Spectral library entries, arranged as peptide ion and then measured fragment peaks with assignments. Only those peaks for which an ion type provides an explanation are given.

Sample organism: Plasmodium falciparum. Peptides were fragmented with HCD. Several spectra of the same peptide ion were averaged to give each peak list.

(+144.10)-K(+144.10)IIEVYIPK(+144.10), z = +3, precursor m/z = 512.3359
136.076 <177> = imm(Y)
145.109 <86> = tag ion
209.157 <60> = b1++
265.699 <72> = b2++
291.216 <281> = y1
322.242 <112> = b3++
370.258 <66> = y2-H2O
386.763 <449> = b4++
388.268 <999> = y2
417.307 <32> = b1
436.297 <236> = b5++
501.353 <66> = y3
502.398 <16> = a2
517.829 <75> = b6++
530.392 <53> = b2
643.476 <42> = b3
664.417 <30> = y4
772.519 <167> = b4
871.588 <137> = b5
1034.652 <43> = b6
How sure: firm, 99%

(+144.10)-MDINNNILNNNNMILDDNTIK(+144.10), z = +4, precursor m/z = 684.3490
104.053 <95> = imm(M)
145.109 <90> = tag ion
228.135 <117> = internal IN
229.094 <293> = internal NN
230.078 <93> = internal DN
291.216 <999> = y1
343.138 <120> = internal NNN
391.179 <396> = b2
404.301 <553> = y2
504.264 <337> = b3
505.349 <191> = y3
618.307 <300> = b4
619.302 <108> = b4 isotope
619.393 <195> = y4
734.420 <170> = y5
849.452 <285> = y6
945.513 <132> = y7-NH3
962.535 <366> = y7
1075.617 <119> = y8
How sure: firm, 99%

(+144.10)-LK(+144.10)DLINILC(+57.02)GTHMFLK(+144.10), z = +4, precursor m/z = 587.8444
110.071 <211> = imm(H)
200.140 <126> = internal IN-CO
228.135 <121> = internal IN
291.216 <346> = y1
323.213 <999> = b3++
341.219 <94> = internal LIN
379.755 <417> = b4++
404.300 <329> = y2
410.238 <138> = y5++
436.298 <197> = b5++
493.319 <648> = b6++
549.862 <255> = b7++
551.369 <430> = y3
556.325 <73> = b12+++
569.289 <153> = y8++
583.593 <66> = precursor-NH3++++
606.404 <73> = b8++
625.831 <145> = y9++
645.420 <96> = b3
682.413 <336> = y4
739.393 <116> = y11++
758.504 <96> = b4
819.470 <91> = y5
871.588 <65> = b5
977.539 <70> = y7
985.633 <119> = b6
1137.572 <80> = y8
How sure: firm, 99%

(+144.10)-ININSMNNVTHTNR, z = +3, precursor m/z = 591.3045
110.071 <291> = imm(H)
145.108 <218> = tag ion
175.119 <199> = y1
372.236 <128> = b2
390.211 <167> = y3
457.325 <142> = a3
485.322 <179> = b3
527.268 <387> = y4
585.631 <188> = precursor-NH3+++
599.365 <265> = b4
628.316 <999> = y5
668.386 <200> = b5-H2O
686.394 <301> = b5
727.387 <175> = y6
955.468 <122> = y8
How sure: firm, 99%